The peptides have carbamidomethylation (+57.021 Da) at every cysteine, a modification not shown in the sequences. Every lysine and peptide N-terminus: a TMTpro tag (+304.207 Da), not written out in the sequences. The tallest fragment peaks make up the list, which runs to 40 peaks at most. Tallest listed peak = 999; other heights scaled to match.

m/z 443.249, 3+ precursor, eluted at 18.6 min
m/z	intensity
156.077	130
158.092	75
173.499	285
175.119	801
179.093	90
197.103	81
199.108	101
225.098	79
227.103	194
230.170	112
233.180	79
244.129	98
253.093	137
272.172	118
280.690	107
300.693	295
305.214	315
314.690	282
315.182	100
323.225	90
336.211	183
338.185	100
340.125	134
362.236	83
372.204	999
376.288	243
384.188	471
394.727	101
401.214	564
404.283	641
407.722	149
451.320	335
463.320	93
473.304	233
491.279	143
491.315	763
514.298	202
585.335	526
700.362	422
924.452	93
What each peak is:
mz,ion
175.119,y1
401.214,y3
514.298,y4
585.335,y5
700.362,y6
924.452,y8
404.283,b1
491.315,b2
314.690,b3^2+
372.204,b4^2+
407.722,b5^2+
158.092,y1-NH3
384.188,y3-NH3
473.304,b2-H2O
376.288,a1
463.320,a2
197.103,int SH-CO
199.108,int PE-CO
225.098,int SH
227.103,int PE
253.093,int HD
340.125,int SHD
305.214,whole tag
Top candidate: VSHDALPER, 99%
Modifications: only the fixed ones; Elemental formula: C51[13C]7H95N15[15N]2O18; Calculated monoisotopic mass: 1326.7217 Da; Intensity explained: 76%; Protein match: Alpha-mannosidase (Man2a2, A0A0G2JWG1); Organism: Rattus norvegicus; Precursor neutral mass: 1326.725 Da

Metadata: The sample was prepared from Rattus norvegicus. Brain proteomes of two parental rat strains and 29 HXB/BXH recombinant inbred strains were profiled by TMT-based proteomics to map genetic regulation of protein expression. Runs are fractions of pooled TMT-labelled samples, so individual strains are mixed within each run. The sample: material: whole brain. Digestion enzyme: trypsin. Mass spectrometer Orbitrap Fusion, fragmentation HCD.